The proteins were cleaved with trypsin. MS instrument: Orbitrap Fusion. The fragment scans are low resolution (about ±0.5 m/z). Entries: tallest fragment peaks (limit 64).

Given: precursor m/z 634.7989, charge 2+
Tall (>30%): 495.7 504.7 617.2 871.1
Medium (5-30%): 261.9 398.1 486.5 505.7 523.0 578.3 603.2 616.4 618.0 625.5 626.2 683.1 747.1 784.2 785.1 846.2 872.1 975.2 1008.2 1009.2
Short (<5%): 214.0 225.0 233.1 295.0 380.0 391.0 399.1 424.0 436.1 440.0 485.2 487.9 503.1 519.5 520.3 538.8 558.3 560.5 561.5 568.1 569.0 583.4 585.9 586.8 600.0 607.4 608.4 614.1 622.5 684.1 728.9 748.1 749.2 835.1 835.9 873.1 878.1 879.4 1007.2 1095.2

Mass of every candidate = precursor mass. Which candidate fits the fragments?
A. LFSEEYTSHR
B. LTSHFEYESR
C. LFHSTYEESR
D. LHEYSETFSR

C

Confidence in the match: 0.99
Assigned peaks: y8^2 at 504.7 | y7 at 871.1 | y8-18^2 at 495.7 | y7 13C at 872.1 | precursor-18^2 at 625.5 | b3 at 398.1 | y8 at 1008.2 | y6 at 784.2 | y9^2 at 578.3 | y5 at 683.1 | y2 at 261.9 | y6 13C at 785.1 | y8 13C at 1009.2 | b8 at 1007.2 | b4 at 485.2 | b3 13C at 399.1 | b3-18 at 380.0 | b6 at 749.2 | a2 at 233.1 | b5-18 at 568.1 | y3 at 391.0 | b7 at 878.1